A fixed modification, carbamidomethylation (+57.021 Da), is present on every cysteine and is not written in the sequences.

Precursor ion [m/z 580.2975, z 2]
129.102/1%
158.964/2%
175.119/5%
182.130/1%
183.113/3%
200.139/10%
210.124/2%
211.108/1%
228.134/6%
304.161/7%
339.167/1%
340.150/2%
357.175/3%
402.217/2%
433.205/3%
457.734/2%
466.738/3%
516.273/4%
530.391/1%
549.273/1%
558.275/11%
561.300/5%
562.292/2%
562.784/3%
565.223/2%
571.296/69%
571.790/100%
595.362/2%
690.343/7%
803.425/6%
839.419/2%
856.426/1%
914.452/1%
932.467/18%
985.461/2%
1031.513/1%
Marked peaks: 571.790 is parent-NH3(2+) | 571.296 is parent-H2O(2+) | 932.467 is y7 | 200.139 is a2 | 304.161 is y2 | 690.343 is y5 | 803.425 is y6 | 228.134 is b2 | 561.300 is y4 | 175.119 is y1 | 516.273 is y8(2+) | 466.738 is y7(2+) | 357.175 is b3 | 433.205 is y3 | 340.150 is b3-NH3 | 839.419 is b7-NH3 | 402.217 is y6(2+) | 210.124 is b2-H2O | 457.734 is y7-H2O(2+) | 211.108 is b2-NH3 | 914.452 is y7-H2O | 339.167 is b3-H2O
Proposed peptide: QVELEKEER (90%)
PTMs: none
Elemental formula: C48H82N14O19
Monoisotopic mass: 1158.5881 Da
Mass error: -6.6 ppm
Backbone bonds with an ion: 8 of 8
Precursor neutral mass: 1158.580 Da
Residues whose order the peaks leave open: none

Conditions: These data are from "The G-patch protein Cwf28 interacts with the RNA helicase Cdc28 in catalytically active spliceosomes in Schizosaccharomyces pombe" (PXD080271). Species of origin: Schizosaccharomyces pombe. The proteins were cleaved with trypsin. Fragment spectra were generated by HCD and measured on LTQ Orbitrap Elite.